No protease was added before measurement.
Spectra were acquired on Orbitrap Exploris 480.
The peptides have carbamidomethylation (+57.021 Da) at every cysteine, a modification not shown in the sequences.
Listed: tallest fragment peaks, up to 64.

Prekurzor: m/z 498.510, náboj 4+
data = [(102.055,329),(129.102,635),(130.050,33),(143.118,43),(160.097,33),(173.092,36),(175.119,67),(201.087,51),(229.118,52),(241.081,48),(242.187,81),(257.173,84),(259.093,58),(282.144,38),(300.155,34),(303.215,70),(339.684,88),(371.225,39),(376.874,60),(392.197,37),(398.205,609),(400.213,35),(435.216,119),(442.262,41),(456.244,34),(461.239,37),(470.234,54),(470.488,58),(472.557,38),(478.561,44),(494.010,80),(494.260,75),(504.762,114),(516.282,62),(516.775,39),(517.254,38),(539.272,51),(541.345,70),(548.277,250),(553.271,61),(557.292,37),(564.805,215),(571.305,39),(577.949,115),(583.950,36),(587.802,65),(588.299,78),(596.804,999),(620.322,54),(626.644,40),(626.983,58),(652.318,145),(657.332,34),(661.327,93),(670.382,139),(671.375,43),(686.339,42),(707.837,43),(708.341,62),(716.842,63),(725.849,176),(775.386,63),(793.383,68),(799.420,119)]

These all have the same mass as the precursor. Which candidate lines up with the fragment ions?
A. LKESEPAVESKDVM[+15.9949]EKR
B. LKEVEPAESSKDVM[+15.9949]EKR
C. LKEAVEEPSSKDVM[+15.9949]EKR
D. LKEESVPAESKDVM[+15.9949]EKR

C
Matched b and y ions by option: 12 for A, 13 for B, 23 for C and 12 for D.

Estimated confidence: very high, 99%
Peak assignments: 102.055 = Imm-E; 173.092 = internal EA-CO; 175.119 = y1; 201.087 = internal EA; 229.118 = internal VE; 241.081 = internal EE-H2O; 242.187 = b2; 259.093 = internal EE; 282.144 = internal EAV-H2O; 300.155 = internal EAV; 303.215 = y2; 339.684 = y5^2; 371.225 = b3; 398.205 = y10^3; 400.213 = b7^2; 442.262 = b4; 461.239 = y7^2; 494.010 = parent-H2O^4; 494.260 = parent-NH3^4; 504.762 = y8^2; 516.282 = y9-CH4SO^2; 517.254 = y13^3; 539.272 = y9-H2O^2; 541.345 = b5; 548.277 = y9^2; 564.805 = y10-CH4SO^2; 583.950 = y15^3; 587.802 = y10-H2O^2; 588.299 = y10-NH3^2; 596.804 = y10^2; 626.644 = y16^3; 626.983 = y16^3+i; 652.318 = y11-H2O^2; 657.332 = b12^2; 661.327 = y11^2; 670.382 = b6; 716.842 = y12-H2O^2; 725.849 = y12^2; 775.386 = y13^2; 793.383 = y6; 799.420 = b7